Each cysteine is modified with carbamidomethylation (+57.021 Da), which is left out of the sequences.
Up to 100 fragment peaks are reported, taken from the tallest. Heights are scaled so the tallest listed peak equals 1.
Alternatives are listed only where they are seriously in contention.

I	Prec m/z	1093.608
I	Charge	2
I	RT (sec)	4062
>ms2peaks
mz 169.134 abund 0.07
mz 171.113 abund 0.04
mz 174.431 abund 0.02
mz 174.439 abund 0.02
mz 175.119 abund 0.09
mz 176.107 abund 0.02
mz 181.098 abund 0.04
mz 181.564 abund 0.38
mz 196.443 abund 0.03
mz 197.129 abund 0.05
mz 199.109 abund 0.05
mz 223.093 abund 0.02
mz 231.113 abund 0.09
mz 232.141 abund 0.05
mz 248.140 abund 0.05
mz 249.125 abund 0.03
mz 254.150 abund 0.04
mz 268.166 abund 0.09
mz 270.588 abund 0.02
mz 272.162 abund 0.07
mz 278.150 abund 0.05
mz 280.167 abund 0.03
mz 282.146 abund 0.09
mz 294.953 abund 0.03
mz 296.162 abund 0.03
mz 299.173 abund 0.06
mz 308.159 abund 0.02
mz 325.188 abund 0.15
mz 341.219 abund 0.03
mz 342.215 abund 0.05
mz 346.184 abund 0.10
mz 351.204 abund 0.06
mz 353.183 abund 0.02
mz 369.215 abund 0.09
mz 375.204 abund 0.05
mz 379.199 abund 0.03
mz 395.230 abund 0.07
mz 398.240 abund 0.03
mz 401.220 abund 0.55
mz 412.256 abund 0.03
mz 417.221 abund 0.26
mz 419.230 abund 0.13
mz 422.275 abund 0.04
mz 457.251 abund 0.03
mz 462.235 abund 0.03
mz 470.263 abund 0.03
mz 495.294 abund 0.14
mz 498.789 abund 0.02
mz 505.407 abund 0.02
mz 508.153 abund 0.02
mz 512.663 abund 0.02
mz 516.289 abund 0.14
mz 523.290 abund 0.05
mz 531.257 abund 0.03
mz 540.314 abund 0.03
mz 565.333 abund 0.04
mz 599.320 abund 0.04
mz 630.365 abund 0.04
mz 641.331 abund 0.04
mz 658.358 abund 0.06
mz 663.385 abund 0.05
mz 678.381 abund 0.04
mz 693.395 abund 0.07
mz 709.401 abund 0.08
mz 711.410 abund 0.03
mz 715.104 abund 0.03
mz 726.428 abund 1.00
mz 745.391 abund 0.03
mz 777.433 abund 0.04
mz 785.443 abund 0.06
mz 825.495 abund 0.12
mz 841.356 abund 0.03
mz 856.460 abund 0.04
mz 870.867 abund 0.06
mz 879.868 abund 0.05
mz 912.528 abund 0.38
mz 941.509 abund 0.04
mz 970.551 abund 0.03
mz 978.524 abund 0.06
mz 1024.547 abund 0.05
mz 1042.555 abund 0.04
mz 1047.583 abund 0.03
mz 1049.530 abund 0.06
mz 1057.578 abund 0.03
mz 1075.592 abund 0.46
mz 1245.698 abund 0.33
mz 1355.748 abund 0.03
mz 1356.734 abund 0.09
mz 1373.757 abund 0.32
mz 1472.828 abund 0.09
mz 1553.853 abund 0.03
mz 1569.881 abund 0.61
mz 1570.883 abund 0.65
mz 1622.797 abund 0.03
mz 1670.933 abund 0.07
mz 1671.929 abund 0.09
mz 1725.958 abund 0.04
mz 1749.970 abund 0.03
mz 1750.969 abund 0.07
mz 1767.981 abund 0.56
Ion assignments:
175.12 → y1+ +R
232.14 → y2+ +G
346.18 → y3+ +N
417.22 → y4+ +A
726.43 → y7+ +PIV
825.50 → y8+ +V
912.53 → y9+ +S
1075.59 → y10+ +Y
1245.70 → y11+ +K(+42.01)
1373.76 → y12+ +Q
1472.83 → y13+ +V
1569.88 → y14+ +P
785.44 → y14++
1767.98 → y16+ +PT
249.13 → b2+ +FT
419.23 → b3+ +K(+42.01)
516.29 → b4+ +P
941.51 → b8+
1670.93 → b14+
709.40 → y7-NH3+
1057.58 → y10-H2O+
1355.75 → y12-H2O+
1356.73 → y12-NH3+
678.38 → y12-H2O++
1749.97 → y16-H2O+
231.11 → b2-H2O+
401.22 → b3-H2O+
599.32 → b5-H2O+
169.13 → int PV-CO
171.11 → int VA
181.10 → int PT-H2O
197.13 → int PV
199.11 → int PT
254.15 → int TK(+42.01)-H2O
268.17 → int K(+42.01)P
272.16 → int TK(+42.01)
278.15 → int PTP-H2O
296.16 → int PTP
299.17 → int QK(+42.01)
325.19 → int PVQ
351.20 → int TK(+42.01)P-H2O
369.22 → int TK(+42.01)P
395.23 → int PTPV
398.24 → int VQK(+42.01)
462.24 → int QK(+42.01)Y
470.26 → int TK(+42.01)PT
495.29 → int PVQK(+42.01)
523.29 → int PTPVQ
658.36 → int PVQK(+42.01)Y
693.40 → int PTPVQK(+42.01)
745.39 → int PVQK(+42.01)YS
1570.88 → y14+ iso1
1671.93 → b14+ iso1
Best candidate: FTK(+42.01)PTPVQK(+42.01)YSVPIVANGR (highly likely, 90%)
Molecular formula: C101H160N26O28; Intensity explained: 79%; Source protein: ATP-dependent RNA helicase DED1 (DED1, P06634); Location: 162-180; Measured neutral mass: 2185.201 Da; Stretches of unproven order: F1-T2, P13-I14

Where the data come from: This one is from Saccharomyces cerevisiae. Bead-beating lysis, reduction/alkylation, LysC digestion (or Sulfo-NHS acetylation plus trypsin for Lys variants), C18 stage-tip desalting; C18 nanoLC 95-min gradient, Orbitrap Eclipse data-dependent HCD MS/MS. Conditions of this sample: material: cells; medium: medium lacking leucine and uracil. Digestion of the proteins employed trypsin. The instrument was Orbitrap Eclipse, and the fragmentation method was HCD.